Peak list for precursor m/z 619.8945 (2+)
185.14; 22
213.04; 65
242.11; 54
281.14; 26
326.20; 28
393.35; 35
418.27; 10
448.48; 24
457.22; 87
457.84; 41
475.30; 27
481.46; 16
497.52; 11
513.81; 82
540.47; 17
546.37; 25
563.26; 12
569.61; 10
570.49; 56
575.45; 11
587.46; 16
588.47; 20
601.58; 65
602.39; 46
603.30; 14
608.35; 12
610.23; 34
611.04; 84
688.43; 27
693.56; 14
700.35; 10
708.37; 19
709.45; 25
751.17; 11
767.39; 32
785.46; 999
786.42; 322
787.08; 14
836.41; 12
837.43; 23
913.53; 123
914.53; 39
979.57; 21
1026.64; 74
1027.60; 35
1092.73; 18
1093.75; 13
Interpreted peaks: 418.27 is y(4), 475.30 is y(5) +G, 546.37 is y(6) +A, 688.43 is y(8) +AA, 785.46 is y(9) +P, 393.35 is y(9)(2+), 913.53 is y(10) +K, 1026.64 is y(11) +I, 513.81 is y(11)(2+), 570.49 is y(12)(2+) +L, 213.04 is b(2) +VL, 326.20 is b(3) +I, 979.57 is b(11), 1092.73 is b(12) +L, 242.11 is y(2)-H2O, 767.39 is y(9)-H2O, 185.14 is a(2), 457.22 is y(10)(2+) or y(5)-H2O, 611.04 is precursor-H2O(2+), 786.42 is y(9) iso1, 914.53 is y(10) iso1, 1027.60 is y(11) iso1, 1093.75 is b(12) iso1
Likeliest peptide: VLIKPAAAGTGLK (confidence 50%); alternatively VLLKPAAAGTGLK (confidence 50%)
Precursor neutral mass: 1237.774 Da

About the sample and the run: The peptides come from proteins digested with trypsin. For these measurements the instrument was LTQ Orbitrap Velos and fragmentation was done by CID. Fragment m/z values are accurate only to about 0.5.